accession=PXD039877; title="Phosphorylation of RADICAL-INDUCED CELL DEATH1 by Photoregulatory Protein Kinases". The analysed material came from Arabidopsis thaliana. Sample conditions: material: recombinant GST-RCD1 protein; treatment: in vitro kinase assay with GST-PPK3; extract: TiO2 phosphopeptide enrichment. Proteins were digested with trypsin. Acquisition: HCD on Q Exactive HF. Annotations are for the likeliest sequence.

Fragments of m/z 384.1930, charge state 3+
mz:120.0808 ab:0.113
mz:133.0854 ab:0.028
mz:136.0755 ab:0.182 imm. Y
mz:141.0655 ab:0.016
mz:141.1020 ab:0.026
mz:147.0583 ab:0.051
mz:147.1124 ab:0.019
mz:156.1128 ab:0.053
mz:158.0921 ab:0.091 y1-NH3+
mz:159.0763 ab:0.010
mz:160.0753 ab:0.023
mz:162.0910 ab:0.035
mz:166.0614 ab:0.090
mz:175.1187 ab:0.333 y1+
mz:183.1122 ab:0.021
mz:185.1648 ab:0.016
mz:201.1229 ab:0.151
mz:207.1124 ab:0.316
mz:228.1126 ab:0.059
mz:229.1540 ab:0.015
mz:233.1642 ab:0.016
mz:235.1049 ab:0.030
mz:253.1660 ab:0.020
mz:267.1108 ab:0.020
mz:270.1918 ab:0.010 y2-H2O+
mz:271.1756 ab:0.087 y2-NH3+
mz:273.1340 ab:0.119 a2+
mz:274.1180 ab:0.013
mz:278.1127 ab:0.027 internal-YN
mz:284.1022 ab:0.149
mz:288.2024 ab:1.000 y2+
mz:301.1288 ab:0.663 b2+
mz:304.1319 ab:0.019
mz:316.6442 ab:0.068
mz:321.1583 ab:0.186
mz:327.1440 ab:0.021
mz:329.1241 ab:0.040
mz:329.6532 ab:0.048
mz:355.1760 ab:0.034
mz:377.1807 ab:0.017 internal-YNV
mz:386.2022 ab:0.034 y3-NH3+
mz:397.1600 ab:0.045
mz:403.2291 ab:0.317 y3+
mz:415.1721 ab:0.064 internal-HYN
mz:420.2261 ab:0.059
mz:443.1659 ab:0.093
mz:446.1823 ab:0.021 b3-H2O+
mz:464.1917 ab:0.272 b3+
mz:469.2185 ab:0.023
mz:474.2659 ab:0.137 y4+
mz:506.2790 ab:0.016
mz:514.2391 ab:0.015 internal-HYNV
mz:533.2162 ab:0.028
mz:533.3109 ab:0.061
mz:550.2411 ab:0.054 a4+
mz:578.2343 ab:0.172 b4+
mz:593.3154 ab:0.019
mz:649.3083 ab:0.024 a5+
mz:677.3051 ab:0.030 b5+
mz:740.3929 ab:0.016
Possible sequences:
* YHYNVADIR (50%)
* YHYNVADLR (50%)
Precursor neutral mass: 1149.557 Da